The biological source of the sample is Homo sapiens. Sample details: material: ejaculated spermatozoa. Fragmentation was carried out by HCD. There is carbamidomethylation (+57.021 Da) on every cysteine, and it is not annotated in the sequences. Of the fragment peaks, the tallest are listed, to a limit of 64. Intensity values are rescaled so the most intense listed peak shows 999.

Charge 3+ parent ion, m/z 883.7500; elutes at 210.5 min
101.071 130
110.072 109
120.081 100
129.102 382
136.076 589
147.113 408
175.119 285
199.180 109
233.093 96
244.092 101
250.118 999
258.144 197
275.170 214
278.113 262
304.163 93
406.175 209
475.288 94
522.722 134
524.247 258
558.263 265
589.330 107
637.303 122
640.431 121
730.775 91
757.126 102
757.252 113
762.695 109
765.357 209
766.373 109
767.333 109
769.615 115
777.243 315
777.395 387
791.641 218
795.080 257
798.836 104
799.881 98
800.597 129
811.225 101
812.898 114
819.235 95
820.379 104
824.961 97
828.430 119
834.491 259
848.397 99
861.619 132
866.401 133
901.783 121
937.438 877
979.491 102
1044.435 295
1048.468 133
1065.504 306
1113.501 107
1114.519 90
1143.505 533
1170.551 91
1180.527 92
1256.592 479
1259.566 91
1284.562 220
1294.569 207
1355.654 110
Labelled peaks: y1 +K = 147.113; y2 +Q = 275.170; y4 +SL = 475.288; y5 +N = 589.330; y8 +CST = 937.438; y9 +Q = 1065.504; y10 +N(deam) = 1180.527; y11 +N = 1294.569; b2 +NY = 278.113; b3 +Q = 406.175; b9 = 1044.435; b9++ = 522.722; b10 +V = 1143.505; b11 +I = 1256.592; b12 +V = 1355.654; y1-H2O = 129.102; y2-NH3 = 258.144; y9-NH3 = 1048.468; y9-H2O++ = 524.247; y22-NH3++ = 1259.566; a2 = 250.118; int. QD = 244.092; immonium Q = 101.071; immonium H = 110.072; immonium Y = 136.076
Sequence: NYQDSLGHEVIVNN(deam)QCSTNSLQK - 0.80
Precursor neutral mass: 2648.228 Da